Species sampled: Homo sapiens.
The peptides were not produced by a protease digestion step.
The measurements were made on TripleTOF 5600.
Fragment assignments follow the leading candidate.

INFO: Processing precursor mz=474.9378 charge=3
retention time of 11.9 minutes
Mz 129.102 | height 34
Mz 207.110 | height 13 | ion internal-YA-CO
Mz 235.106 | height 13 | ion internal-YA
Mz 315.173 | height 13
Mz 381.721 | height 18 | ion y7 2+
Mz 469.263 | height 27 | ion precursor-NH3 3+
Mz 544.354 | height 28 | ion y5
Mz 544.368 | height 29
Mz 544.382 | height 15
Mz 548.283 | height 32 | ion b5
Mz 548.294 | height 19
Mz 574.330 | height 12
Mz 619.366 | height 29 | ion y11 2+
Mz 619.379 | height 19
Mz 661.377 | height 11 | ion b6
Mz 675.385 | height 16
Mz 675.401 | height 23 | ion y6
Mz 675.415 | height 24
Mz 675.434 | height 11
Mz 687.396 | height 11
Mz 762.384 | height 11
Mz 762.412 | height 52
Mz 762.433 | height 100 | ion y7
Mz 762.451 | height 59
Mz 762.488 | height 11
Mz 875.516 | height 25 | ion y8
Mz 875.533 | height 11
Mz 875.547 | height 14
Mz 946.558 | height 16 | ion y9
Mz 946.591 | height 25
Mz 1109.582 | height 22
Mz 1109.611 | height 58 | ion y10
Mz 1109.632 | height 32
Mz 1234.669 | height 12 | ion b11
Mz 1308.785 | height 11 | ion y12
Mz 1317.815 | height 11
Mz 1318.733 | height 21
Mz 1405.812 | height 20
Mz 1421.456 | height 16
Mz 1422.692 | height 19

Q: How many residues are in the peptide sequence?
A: 13 residues.

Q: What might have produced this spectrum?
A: NAKYAISMARKIG 99%

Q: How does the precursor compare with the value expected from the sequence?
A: The calculated value is m/z 474.9344, and the resulting error is +7.2 ppm.

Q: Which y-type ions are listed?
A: y5, y6, y7, y8, y9, y10, y11 and y12.

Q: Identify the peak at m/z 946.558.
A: The m/z 946.558 peak is y9, meaning the last 9 residues (AISMARKIG), charge 1+.